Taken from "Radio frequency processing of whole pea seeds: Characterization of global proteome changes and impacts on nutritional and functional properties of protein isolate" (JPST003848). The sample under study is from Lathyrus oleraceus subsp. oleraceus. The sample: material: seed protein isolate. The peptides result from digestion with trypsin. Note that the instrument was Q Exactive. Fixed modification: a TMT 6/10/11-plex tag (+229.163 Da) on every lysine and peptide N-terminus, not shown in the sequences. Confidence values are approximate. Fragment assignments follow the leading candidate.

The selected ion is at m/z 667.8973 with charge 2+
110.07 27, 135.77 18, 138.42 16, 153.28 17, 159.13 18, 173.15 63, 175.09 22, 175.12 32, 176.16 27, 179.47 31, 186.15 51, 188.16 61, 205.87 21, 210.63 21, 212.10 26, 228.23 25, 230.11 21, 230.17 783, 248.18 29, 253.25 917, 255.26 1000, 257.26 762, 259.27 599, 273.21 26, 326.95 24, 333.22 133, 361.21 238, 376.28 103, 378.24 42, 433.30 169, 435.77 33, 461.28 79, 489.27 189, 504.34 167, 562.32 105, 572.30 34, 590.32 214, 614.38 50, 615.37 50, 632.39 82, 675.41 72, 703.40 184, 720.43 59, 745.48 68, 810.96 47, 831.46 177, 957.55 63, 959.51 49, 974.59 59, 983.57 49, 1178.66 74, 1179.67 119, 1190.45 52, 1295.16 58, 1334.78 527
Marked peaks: 230.17 (tag ion) | 333.22 (a1) | 361.21 (b1) | 376.28 (y1) | 433.30 (y2) | 461.28 (a2) | 489.27 (b2) | 504.34 (y3) | 562.32 (a3) | 572.30 (b3-H2O) | 590.32 (b3) | 614.38 (y4-H2O) | 615.37 (y4-NH3) | 632.39 (y4) | 675.41 (a4) | 703.40 (b4) | 745.48 (y5) | 831.46 (b5) | 957.55 (y7-NH3) | 959.51 (b7) | 974.59 (y7) | 1334.78 (precursor)
Proposed sequence: MQTLQAGK
Estimated confidence: 0.99
Close rivals: n/a
Molecular formula: C52[13C]8H105N13[15N]2O16S | Monoisotopic mass: 1333.7794 Da | Intensity explained: 45% | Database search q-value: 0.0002 | Protein match: Prefoldin subunit 6 (KIW84_022649, A0A9D4YFF0) | Taxon: Pisum sativum | Neutral mass: 1333.780 Da | Residues the ladder does not order: none